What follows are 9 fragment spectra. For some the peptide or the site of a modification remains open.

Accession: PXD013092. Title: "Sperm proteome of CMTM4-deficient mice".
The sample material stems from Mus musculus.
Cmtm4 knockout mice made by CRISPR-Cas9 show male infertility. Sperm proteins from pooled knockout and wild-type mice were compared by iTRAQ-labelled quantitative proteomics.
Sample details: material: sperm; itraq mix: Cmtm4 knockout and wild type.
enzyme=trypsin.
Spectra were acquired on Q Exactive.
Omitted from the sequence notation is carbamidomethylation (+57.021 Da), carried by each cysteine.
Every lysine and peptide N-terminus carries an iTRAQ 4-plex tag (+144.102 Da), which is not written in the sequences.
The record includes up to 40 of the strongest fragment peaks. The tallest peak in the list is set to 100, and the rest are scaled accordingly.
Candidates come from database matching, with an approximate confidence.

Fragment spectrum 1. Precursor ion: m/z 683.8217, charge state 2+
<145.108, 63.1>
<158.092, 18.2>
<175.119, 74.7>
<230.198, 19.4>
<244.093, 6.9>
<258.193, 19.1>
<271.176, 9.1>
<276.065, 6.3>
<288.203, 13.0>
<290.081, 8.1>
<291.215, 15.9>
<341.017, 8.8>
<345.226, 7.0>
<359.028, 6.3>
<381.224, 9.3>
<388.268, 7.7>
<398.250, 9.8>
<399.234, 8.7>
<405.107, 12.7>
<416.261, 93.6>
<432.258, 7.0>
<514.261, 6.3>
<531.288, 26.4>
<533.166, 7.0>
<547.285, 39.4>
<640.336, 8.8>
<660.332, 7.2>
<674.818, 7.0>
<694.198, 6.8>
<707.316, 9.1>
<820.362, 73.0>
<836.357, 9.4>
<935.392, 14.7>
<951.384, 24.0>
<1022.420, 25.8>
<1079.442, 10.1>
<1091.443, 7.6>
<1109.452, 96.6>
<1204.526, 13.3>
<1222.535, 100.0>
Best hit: LSSDCEDQIR (confidence 99%)
Calculated monoisotopic mass: 1365.6316 Da
Protein match: Golgi apparatus protein 1 (Glg1, Q61543)
Location: 976-985
Peaks accounted for: 145.108 -> tag ion; 158.092 -> y1-NH3; 175.119 -> y1; 230.198 -> a1; 244.093 -> int. DQ; 258.193 -> b1; 271.176 -> y2-NH3; 276.065 -> int. DC; 288.203 -> y2; 290.081 -> int. CE; 345.226 -> b2; 398.250 -> y3-H2O; 399.234 -> y3-NH3; 405.107 -> int. DCE; 416.261 -> y3; 432.258 -> b3; 514.261 -> y4-NH3; 531.288 -> y4; 533.166 -> int. CEDQ; 547.285 -> b4; 660.332 -> y5; 674.818 -> precursor-H2O^2+; 707.316 -> b5; 820.362 -> y6; 836.357 -> b6; 935.392 -> y7; 951.384 -> b7; 1022.420 -> y8; 1079.442 -> b8; 1091.443 -> y9-H2O; 1109.452 -> y9

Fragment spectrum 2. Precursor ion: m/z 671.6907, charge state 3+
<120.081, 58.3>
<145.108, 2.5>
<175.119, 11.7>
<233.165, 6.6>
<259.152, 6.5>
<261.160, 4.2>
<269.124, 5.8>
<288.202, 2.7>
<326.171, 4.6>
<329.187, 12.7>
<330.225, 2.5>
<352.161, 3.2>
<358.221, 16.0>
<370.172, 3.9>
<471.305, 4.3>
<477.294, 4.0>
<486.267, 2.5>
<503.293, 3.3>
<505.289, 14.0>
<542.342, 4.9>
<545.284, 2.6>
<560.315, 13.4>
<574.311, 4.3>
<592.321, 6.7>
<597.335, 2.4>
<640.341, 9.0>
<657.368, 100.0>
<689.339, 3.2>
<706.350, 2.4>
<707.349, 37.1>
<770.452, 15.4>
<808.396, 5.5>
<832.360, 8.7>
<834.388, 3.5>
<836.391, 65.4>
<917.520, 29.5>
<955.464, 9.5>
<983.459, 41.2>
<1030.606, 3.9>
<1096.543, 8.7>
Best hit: NVFSDEFIFLPGNTLR (confidence 99%)
Calculated monoisotopic mass: 2012.0489 Da
Protein match: Dihydroxyacetone phosphate acyltransferase (Gnpat, P98192)
Location: 518-533
Peaks accounted for: 120.081 -> imm. F; 145.108 -> tag ion; 175.119 -> y1; 233.165 -> int. FI-CO; 259.152 -> b1; 261.160 -> int. FI; 269.124 -> int. PGN; 288.202 -> y2; 329.187 -> y6^2+; 330.225 -> a2; 358.221 -> b2; 370.172 -> int. PGNT; 477.294 -> a3; 486.267 -> y4-NH3; 503.293 -> y4; 505.289 -> b3; 560.315 -> y5; 574.311 -> b4-H2O; 592.321 -> b4; 640.341 -> y6-NH3; 657.368 -> y6; 689.339 -> b5-H2O; 707.349 -> b5; 770.452 -> y7; 808.396 -> a6; 836.391 -> b6; 917.520 -> y8; 955.464 -> a7; 983.459 -> b7; 1030.606 -> y9; 1096.543 -> b8

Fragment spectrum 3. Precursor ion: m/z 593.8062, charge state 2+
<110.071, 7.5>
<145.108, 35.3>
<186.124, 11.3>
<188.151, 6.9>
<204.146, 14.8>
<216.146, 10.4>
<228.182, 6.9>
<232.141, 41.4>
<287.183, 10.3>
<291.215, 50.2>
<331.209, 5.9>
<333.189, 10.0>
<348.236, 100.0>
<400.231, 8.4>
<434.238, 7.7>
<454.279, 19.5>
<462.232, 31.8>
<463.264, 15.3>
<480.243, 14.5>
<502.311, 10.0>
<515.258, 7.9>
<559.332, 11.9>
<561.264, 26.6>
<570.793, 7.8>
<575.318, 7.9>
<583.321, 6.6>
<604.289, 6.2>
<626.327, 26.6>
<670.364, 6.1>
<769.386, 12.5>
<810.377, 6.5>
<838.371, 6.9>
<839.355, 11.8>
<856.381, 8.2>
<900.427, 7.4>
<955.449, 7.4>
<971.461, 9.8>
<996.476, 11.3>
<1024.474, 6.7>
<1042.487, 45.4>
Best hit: AAMGEEYK (confidence 99%)
Calculated monoisotopic mass: 1185.5943 Da
Protein match: Tryptophan--tRNA ligase, cytoplasmic (Wars1, P32921)
Location: 56-63
Peaks accounted for: 145.108 -> tag ion; 188.151 -> a1; 216.146 -> b1; 287.183 -> b2; 291.215 -> y1; 454.279 -> y2; 583.321 -> y3; 604.289 -> b5; 769.386 -> y5; 900.427 -> y6; 971.461 -> y7

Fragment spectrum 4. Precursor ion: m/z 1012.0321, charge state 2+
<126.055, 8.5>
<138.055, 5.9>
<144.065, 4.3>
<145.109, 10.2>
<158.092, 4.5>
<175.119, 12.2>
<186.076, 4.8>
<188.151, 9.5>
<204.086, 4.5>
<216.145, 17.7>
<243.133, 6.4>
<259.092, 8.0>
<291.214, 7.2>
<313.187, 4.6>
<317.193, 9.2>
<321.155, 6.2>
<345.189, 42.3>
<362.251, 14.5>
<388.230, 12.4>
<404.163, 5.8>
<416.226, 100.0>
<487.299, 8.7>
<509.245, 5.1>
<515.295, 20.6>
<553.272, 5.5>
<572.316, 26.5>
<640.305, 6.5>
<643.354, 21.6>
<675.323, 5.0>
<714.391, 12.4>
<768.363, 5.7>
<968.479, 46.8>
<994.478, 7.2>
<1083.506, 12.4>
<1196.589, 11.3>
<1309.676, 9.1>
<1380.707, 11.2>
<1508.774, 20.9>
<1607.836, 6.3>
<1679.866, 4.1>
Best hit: AEAVGAALLDSLQSSQYR (confidence 99%)
Calculated monoisotopic mass: 2022.0504 Da
Protein match: Sphingomyelin phosphodiesterase 5 (Smpd5, D6MZJ6)
Location: 161-178
Peaks accounted for: 145.109 -> tag ion; 158.092 -> y1-NH3; 175.119 -> y1; 188.151 -> a1; 216.145 -> b1; 313.187 -> int. GAAL; 317.193 -> a2; 321.155 -> y2-NH3; 345.189 -> b2; 388.230 -> a3; 416.226 -> b3; 487.299 -> a4; 515.295 -> b4; 553.272 -> y4; 572.316 -> b5; 640.305 -> y5; 643.354 -> b6; 714.391 -> b7; 768.363 -> y6; 968.479 -> y8; 1083.506 -> y9; 1196.589 -> y10; 1309.676 -> y11; 1380.707 -> y12; 1508.774 -> y14; 1607.836 -> y15

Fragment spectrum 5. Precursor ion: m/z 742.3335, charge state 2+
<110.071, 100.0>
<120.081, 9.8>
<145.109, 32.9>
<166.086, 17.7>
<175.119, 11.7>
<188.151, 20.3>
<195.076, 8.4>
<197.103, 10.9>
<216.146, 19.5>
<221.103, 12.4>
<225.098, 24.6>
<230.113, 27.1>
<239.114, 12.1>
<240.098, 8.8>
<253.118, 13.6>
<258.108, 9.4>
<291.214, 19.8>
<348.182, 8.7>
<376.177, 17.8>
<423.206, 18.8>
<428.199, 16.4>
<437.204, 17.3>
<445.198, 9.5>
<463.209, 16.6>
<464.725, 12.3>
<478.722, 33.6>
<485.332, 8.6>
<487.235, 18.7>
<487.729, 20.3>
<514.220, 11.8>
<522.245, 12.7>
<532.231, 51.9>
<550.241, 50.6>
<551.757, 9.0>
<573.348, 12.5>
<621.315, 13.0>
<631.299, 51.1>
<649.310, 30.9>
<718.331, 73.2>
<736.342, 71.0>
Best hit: ACSSVSHTQESF (confidence 99%)
Calculated monoisotopic mass: 1482.6531 Da
Protein match: Spermatogenesis-associated protein 6 (Spata6, Q3U6K5)
Location: 477-488
Peaks accounted for: 110.071 -> imm. H; 120.081 -> imm. F; 145.109 -> tag ion; 166.086 -> y1; 188.151 -> a1; 197.103 -> int. SH-CO; 216.146 -> b1; 221.103 -> int. HT-H2O; 225.098 -> int. SH; 230.113 -> int. TQ; 239.114 -> int. HT; 240.098 -> int. QE-H2O; 253.118 -> y2; 258.108 -> int. QE; 348.182 -> a2; 376.177 -> b2; 428.199 -> b7-H2O^2+; 437.204 -> b7^2+; 445.198 -> b3-H2O; 463.209 -> b3; 478.722 -> b8-H2O^2+; 487.729 -> b8^2+; 522.245 -> a4; 532.231 -> b4-H2O; 550.241 -> b4; 551.757 -> b9^2+; 621.315 -> a5; 631.299 -> b5-H2O; 649.310 -> b5; 718.331 -> b6-H2O; 736.342 -> b6

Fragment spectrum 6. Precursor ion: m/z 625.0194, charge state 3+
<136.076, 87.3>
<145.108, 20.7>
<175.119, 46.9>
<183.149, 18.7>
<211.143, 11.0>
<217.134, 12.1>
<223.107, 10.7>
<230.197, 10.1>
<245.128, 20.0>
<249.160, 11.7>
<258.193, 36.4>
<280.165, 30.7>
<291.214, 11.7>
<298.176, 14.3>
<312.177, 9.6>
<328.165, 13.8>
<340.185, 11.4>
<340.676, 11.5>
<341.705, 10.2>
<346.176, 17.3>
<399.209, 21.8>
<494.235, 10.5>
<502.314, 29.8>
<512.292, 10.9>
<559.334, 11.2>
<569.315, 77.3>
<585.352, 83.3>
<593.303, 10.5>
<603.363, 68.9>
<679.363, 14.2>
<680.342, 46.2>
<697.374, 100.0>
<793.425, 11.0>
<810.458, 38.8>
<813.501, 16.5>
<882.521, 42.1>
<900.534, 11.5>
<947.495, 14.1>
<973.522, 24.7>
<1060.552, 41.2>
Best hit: LPFTPLSYIQGLSHR (confidence 99%)
Calculated monoisotopic mass: 1872.0380 Da
Protein match: Calcium load-activated calcium channel (Tmco1, Q921L3)
Location: 117-131
Peaks accounted for: 136.076 -> imm. Y; 145.108 -> tag ion; 175.119 -> y1; 183.149 -> int. PL-CO; 211.143 -> int. PL; 217.134 -> int. PF-CO; 230.197 -> a1; 245.128 -> int. PF; 258.193 -> b1; 280.165 -> int. PLS-H2O; 298.176 -> int. PLS; 312.177 -> y2; 328.165 -> int. PFT-H2O; 340.185 -> y6-H2O^2+; 340.676 -> y6-NH3^2+; 346.176 -> int. PFT; 399.209 -> y3; 502.314 -> b3; 512.292 -> y4; 569.315 -> y5; 585.352 -> b4-H2O; 603.363 -> b4; 679.363 -> y6-H2O; 680.342 -> y6-NH3; 697.374 -> y6; 793.425 -> y7-NH3; 810.458 -> y7; 813.501 -> b6; 882.521 -> b7-H2O; 900.534 -> b7; 973.522 -> y8; 1060.552 -> y9

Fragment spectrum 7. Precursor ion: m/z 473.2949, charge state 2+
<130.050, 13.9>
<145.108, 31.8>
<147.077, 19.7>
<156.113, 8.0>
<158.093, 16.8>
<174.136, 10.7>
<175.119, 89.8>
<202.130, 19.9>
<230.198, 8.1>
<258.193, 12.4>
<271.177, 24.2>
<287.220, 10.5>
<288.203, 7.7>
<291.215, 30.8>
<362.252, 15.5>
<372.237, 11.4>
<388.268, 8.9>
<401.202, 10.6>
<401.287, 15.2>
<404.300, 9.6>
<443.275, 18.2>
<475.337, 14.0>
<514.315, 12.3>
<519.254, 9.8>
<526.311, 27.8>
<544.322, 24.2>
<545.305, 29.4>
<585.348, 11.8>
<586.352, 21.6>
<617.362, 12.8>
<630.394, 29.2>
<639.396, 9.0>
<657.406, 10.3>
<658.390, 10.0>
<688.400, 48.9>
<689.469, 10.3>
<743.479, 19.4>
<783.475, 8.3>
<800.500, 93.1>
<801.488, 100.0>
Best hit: LASEILR (confidence 95%)
Calculated monoisotopic mass: 944.5777 Da
Peaks accounted for: 145.108 -> tag ion; 158.093 -> y1-NH3; 175.119 -> y1; 230.198 -> a1; 258.193 -> b1; 271.177 -> y2-NH3; 288.203 -> y2; 388.268 -> a3; 401.202 -> int. ASEI; 401.287 -> y3; 545.305 -> b4; 617.362 -> y5; 630.394 -> a5; 658.390 -> b5; 688.400 -> y6

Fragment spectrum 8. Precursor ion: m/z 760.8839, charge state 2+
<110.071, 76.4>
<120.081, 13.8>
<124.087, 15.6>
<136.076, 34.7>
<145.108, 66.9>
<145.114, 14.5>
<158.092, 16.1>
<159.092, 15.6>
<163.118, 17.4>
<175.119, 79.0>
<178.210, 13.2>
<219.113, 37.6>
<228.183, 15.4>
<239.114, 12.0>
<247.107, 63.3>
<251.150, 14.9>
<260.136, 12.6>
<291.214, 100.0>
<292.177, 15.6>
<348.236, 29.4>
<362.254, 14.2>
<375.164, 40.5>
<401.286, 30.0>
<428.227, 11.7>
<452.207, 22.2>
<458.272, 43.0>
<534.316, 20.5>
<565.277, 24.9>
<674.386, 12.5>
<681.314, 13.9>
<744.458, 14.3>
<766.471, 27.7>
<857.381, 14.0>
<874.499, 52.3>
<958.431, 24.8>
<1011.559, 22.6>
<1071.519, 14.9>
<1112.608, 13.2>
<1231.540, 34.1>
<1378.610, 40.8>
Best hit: DDIECPLGWK (confidence 98%)
Calculated monoisotopic mass: 1519.7585 Da
Protein match: Dysferlin (Dysf, Q9ESD7)
Location: 994-1003
Peaks accounted for: 145.108 -> tag ion; 159.092 -> imm. W; 260.136 -> b1; 291.214 -> y1; 375.164 -> b2; 534.316 -> y3; 744.458 -> y5

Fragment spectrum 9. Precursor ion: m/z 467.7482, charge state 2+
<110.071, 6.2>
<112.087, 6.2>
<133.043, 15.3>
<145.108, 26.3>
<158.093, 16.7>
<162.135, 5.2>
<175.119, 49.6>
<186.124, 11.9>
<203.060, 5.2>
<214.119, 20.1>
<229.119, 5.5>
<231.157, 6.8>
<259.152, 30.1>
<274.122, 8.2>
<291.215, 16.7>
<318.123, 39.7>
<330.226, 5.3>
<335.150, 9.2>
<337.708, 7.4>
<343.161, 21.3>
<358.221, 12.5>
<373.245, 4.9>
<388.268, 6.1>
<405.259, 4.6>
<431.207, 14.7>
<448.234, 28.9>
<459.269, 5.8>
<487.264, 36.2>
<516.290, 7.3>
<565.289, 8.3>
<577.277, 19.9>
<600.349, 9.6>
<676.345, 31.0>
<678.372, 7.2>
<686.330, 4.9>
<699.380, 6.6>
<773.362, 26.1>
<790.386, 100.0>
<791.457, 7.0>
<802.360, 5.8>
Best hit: no reliable match